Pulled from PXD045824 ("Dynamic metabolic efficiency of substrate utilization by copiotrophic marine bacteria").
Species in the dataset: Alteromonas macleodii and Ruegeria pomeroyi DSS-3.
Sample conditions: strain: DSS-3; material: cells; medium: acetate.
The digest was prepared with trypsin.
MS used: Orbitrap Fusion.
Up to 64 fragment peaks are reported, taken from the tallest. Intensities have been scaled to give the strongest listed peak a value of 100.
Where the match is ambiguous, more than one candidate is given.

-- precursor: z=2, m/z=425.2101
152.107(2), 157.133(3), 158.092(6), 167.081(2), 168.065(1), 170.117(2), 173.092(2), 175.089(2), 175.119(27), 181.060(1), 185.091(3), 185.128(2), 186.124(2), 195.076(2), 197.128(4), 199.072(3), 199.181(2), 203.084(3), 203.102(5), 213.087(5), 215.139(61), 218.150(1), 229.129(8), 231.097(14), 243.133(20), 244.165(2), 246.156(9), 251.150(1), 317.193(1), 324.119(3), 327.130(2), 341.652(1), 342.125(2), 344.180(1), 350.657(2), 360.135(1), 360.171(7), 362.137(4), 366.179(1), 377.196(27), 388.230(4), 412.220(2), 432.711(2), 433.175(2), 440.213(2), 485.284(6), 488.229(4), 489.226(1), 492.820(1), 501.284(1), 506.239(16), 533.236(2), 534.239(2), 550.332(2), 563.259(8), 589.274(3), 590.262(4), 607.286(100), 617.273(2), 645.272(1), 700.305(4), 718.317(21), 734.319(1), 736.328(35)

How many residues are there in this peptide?
Length: 7 residues.

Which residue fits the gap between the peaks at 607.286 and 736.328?
Delta = 129.042; match: glutamate (E) (residue mass 129.043).

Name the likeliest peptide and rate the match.
LETEMAR
Confidence: 0.99

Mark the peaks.
- 158.09: y1-NH3
- 175.09: internal MA-CO
- 175.12: y1
- 203.08: internal MA
- 203.10: internal ET-CO
- 213.09: internal ET-H2O
- 215.14: a2
- 229.13: y2-NH3
- 231.10: internal ET
- 243.13: b2
- 246.16: y2
- 344.18: b3
- 360.17: y3-NH3
- 362.14: internal TEM
- 377.20: y3
- 433.18: internal TEMA
- 488.23: y4-H2O
- 506.24: y4
- 589.27: y5-H2O
- 590.26: y5-NH3
- 607.29: y5
- 718.32: y6-H2O
- 736.33: y6

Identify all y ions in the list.
y1, y2, y3, y4, y5 and y6.

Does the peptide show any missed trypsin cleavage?
No site was missed.

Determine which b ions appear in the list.
b2 and b3.